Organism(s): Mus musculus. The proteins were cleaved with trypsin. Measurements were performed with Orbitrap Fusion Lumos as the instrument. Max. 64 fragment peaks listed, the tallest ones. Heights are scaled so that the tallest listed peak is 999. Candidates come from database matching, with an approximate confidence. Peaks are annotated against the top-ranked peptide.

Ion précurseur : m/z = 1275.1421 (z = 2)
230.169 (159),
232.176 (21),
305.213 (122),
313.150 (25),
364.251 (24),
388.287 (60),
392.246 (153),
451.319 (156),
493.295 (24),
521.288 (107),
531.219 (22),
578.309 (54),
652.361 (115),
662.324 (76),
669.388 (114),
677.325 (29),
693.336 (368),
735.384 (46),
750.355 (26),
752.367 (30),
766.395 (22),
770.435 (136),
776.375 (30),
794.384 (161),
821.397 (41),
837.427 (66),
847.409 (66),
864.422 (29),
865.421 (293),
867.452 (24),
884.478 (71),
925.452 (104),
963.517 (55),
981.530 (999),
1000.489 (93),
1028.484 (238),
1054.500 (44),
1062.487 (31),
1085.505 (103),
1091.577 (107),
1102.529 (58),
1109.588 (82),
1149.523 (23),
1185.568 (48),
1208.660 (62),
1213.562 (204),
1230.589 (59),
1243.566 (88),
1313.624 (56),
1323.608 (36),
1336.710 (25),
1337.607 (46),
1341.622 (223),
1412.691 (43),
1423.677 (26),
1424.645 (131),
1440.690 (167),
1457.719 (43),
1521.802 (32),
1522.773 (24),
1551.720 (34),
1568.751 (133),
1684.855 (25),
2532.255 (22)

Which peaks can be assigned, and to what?
y1 +K[+304.2071] 451.319; y2 +W[+31.9898] 669.388; y3 +T 770.435; y4 +N 884.478; y5 +P 981.530; y6 +Q 1109.588; y7 +V 1208.660; y8 +Q 1336.710; y10 +GQ 1521.802; y11 +Y 1684.855; b1 +[+304.2071]-S 392.246; b2 +E 521.288; b3 +G 578.309; b4 +D 693.336; b5 +T 794.384; b6 +A 865.421; b7 +Y 1028.484; b8 +G 1085.505; b9 +Q 1213.562; b10 +Q 1341.622; b11 +V 1440.690; b12 +Q 1568.751; y2-NH3 652.361; y4-NH3 867.452; y5-H2O 963.517; y6-H2O 1091.577; b5-H2O 776.375; b6-H2O 847.409; b10-H2O 1323.608; b12-NH3 1551.720; a1 364.251; a2 493.295; a6 837.427; a7 1000.489; a9 1185.568; a10 1313.624; a11 1412.691; PNT internal 313.150; PNTW[+31.9898] internal 531.219; intact tag 305.213

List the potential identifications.
- [+304.2071]-SEGDTAYGQQVQPNTW[+31.9898]K[+304.2071] | highly likely, 90%

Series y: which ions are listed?
y1, y2, y3, y4, y5, y6, y7, y8, y10 and y11.